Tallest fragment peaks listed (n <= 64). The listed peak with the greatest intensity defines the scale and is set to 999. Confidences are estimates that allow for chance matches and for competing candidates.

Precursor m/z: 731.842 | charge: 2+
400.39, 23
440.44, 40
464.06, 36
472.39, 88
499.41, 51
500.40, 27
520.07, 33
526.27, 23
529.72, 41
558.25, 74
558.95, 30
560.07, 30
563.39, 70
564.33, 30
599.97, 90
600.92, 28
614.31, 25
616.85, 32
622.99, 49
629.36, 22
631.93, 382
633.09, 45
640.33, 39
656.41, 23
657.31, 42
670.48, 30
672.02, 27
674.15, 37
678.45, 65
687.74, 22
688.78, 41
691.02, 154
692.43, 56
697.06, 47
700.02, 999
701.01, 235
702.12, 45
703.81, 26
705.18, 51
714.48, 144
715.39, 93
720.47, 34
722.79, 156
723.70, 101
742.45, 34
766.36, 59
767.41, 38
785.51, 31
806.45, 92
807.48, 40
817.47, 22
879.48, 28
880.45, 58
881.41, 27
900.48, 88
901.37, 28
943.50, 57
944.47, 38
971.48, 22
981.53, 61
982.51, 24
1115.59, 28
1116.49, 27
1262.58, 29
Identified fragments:
y5 563.39
y6 678.45
y7 806.45
y8 943.50
y8++ 472.39
y10 1115.59
y11 1262.58
y11++ 631.93
b6 657.31
b7 785.51
b8 900.48
b9-H2O 981.53
a6 629.36
parent-H2O++ 722.79
y5 M+1 564.33
y7 M+1 807.48
b8 M+1 901.37
y8 M+1 944.47
Assignment: SIFGDHQDVM(+15.99)AAR
Match confidence: 99%
Molecular formula: C61H95N19O21S
Share of listed intensity explained: 29%
Bond coverage: 6 of 12
Neutral mass: 1461.669 Da
Order not fixed by the main ion series: S1-I2, G4-D5, V9-R13

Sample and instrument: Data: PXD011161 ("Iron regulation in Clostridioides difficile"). Taxonomy: Clostridioides difficile 050-P50-2011. Recorded for this sample: material: cells (cytoplasmic proteome); genotype: wild type; treatment: high iron; dose: 15 µM iron; time: exponential growth phase; medium: Clostridium difficile minimal medium (CDMM). Digestion was done with trypsin. The spectra come from LTQ Orbitrap Elite, and fragmentation was by CID. Fragment masses are of low resolution, good to about 0.5 m/z.